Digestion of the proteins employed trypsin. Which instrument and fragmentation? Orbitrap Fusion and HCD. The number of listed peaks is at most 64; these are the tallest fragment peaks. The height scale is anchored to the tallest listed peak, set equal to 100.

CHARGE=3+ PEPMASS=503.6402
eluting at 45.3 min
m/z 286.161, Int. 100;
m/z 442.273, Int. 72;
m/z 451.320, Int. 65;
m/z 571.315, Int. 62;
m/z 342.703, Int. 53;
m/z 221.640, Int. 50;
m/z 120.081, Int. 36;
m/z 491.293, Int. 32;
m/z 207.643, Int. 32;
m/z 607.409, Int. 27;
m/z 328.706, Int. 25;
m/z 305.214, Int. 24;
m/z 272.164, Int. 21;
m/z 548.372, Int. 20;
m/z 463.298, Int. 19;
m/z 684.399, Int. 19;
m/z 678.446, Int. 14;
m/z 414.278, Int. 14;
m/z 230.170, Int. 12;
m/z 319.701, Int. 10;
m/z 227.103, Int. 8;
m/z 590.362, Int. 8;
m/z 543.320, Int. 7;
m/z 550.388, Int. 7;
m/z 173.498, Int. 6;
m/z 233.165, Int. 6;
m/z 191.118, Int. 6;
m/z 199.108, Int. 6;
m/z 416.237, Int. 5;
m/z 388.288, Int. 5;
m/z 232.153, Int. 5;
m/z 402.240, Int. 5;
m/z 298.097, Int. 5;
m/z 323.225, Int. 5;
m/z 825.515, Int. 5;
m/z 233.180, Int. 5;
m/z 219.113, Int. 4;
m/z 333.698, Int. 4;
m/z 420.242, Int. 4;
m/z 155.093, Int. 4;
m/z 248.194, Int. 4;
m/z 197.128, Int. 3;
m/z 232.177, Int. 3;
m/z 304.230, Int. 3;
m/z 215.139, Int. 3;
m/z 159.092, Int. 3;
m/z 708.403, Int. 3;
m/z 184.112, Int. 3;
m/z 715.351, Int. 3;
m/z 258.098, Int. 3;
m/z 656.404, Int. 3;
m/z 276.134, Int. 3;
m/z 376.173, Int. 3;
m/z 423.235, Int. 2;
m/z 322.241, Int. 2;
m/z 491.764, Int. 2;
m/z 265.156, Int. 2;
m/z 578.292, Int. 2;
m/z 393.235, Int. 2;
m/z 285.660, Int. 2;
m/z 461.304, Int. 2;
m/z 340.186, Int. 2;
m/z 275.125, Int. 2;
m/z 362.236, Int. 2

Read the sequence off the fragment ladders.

The neutral mass of the precursor (m/z 503.6402, 3+) is 1507.899 Da.

Series: y; read from: C-terminus; start: water plus a proton (19.018):
y1 451.320: +432.302 = K(+304.21)
y2 550.388: +99.068 = V
y3 607.409: +57.021 = G
y4 678.446: +71.037 = A
y5 825.515: +147.069 = F
Interval from the last y ion to the full peptide (MH+): 683.39 = a stretch of undetermined residues

Start at 1.007 (a proton) and follow the b series from the N-terminus:
b1 442.273: +441.266 = H with the terminal +304.21
b2 571.315: +129.042 = E
b3 684.399: +113.084 = L/I

Answer: the peptide is (+304.21)-HELFAGVK(+304.21), with calculated mass 1507.901 Da. The mass differences alone cannot distinguish L from I.

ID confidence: almost certain, 99%
Labelled peaks: 286.16 (b2++), 442.27 (b1+), 451.32 (y1+), 571.32 (b2+), 342.70 (b3++), 221.64 (b1++), 120.08 (F immonium), 607.41 (y3+), 305.21 (cleaved tag), 684.40 (b3+), 678.45 (y4+), 414.28 (a1+), 543.32 (a2+), 550.39 (y2+), 191.12 (internal FA-CO), 416.24 (b4++), 825.52 (y5+), 219.11 (internal FA), 333.70 (b3-H2O++), 656.40 (a3+), 276.13 (internal FAG)